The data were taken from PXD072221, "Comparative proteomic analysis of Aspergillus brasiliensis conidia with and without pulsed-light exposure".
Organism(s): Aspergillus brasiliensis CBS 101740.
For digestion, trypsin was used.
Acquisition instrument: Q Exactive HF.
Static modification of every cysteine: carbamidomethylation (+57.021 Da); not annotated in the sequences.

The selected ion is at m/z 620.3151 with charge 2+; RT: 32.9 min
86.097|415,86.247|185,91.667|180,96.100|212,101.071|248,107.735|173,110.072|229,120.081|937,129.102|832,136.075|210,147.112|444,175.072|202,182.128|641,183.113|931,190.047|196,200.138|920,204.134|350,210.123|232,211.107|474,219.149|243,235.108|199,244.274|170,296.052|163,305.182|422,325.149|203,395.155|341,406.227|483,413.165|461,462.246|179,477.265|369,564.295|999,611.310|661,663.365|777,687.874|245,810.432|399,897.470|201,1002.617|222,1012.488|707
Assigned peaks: 101.071 (a1); 120.081 (immonium F); 129.102 (y1-H2O); 147.112 (y1); 200.138 (a2); 204.134 (y2); 210.123 (b2-H2O); 211.107 (b2-NH3); 235.108 (internal SF); 305.182 (y3); 325.149 (b3-H2O); 406.227 (y4); 413.165 (b4-NH3); 477.265 (y5); 564.295 (y6); 611.310 (precursor-H2O++); 663.365 (y7); 810.432 (y8); 897.470 (y9); 1012.488 (y10)
First choice: QVDSFVSATTGK [firm, 99%]
Mods: none; Molecular formula: C53H86N14O20; Monoisotopic mass: 1238.6143 Da; Error: +1.1 ppm; Backbone bonds with an ion: 10 of 11; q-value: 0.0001; Protein match: Eukaryotic translation initiation factor 3 subunit H (ASPBRDRAFT_41745, A0A1L9UQF6); Position in protein: 339-350; Organism: Aspergillus brasiliensis